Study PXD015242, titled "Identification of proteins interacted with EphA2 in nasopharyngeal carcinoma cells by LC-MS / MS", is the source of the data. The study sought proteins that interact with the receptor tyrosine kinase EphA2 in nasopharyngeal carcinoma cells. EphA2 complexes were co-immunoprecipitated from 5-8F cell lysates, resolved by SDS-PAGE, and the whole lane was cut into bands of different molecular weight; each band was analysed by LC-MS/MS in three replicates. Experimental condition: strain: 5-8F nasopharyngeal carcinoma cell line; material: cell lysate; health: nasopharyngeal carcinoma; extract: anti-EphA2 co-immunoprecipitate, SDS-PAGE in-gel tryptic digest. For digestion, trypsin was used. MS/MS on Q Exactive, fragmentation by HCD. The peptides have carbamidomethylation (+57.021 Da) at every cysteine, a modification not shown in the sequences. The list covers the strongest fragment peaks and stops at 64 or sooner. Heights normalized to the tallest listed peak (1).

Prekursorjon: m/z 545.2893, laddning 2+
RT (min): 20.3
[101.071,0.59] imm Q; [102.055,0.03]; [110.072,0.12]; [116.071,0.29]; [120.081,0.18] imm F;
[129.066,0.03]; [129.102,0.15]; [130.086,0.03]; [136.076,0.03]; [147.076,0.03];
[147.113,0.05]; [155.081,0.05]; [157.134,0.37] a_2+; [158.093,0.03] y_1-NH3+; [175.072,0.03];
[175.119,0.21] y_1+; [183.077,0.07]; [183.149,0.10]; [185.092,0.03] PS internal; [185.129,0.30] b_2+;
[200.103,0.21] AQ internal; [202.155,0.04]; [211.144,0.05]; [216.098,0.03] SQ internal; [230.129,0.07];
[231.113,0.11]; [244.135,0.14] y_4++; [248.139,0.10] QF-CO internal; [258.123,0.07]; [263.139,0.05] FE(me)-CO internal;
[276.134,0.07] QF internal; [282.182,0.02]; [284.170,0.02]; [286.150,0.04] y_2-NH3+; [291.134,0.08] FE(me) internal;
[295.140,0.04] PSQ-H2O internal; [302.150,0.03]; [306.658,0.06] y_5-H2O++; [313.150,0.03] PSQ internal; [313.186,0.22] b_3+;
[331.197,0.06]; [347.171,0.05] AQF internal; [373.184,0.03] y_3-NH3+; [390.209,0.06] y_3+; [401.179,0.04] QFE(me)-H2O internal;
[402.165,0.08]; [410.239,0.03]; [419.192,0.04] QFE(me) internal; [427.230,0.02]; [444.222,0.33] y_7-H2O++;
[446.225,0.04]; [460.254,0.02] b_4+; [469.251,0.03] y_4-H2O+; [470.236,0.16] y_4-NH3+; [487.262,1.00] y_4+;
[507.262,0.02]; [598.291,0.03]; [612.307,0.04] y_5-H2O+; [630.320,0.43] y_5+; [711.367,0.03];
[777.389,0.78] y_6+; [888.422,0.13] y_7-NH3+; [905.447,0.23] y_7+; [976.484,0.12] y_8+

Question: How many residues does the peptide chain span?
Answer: Residues: 9.

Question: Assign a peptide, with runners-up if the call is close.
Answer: LAQFE(me)PSQR, probable

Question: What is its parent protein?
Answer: ATP-dependent RNA helicase A (DHX9, Q08211), residues 315 to 323.

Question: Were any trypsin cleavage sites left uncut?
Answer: The peptide contains none.

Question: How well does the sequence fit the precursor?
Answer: Theoretical m/z 545.2880; mass error +2.4 ppm.

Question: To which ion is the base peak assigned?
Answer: The ion y_4+ accounts for m/z 487.262: the last 4 residues (PSQR), charge 1+.